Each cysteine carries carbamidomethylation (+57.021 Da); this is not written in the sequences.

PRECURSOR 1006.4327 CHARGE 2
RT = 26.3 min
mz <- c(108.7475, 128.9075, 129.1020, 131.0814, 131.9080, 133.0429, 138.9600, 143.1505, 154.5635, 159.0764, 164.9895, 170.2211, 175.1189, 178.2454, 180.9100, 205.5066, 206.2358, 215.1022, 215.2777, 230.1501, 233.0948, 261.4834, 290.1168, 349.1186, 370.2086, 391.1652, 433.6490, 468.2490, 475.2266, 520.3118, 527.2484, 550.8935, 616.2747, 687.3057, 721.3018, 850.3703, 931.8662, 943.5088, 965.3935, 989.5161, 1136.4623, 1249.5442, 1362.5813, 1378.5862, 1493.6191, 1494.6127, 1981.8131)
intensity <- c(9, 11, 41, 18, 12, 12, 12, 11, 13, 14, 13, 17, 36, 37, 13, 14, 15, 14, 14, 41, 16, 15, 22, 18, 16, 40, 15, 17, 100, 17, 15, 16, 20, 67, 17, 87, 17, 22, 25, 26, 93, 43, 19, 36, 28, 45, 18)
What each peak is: 175.12: y1 | 475.23: y4 | 687.31: y6 | 850.37: y7 | 965.39: y8 | 1136.46: y10 | 1249.54: y11 | 1378.59: y12 | 1493.62: y13 | 159.08: b2 | 290.12: b3 | 391.17: b4 | 616.27: b6-H2O | 131.08: a2 | 230.15: TK internal | 233.09: MT internal | 1494.61: y13 13C
Candidate sequences:
1. SAMTKDELGNDYPDNGER: 0.99
Modified residues: none | Theoretical neutral mass: 2010.8589 Da | Bond coverage: 12 of 17 | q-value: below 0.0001 | Observed mass: 2010.851 Da | Stretches of unproven order: S1-A2, G9-N10, P13-D14, N15-E17

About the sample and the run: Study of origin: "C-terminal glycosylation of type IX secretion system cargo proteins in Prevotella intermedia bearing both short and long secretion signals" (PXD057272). The sample was taken from Prevotella intermedia ATCC 25611 = DSM 20706. Sample details: strain: ATCC 25611; medium: brain-heart infusion and tryptic soy broth with hemin, vitamin K and cysteine; time: 24 h growth. Proteins were cut into peptides with trypsin. Acquisition instrument: Orbitrap Fusion Lumos.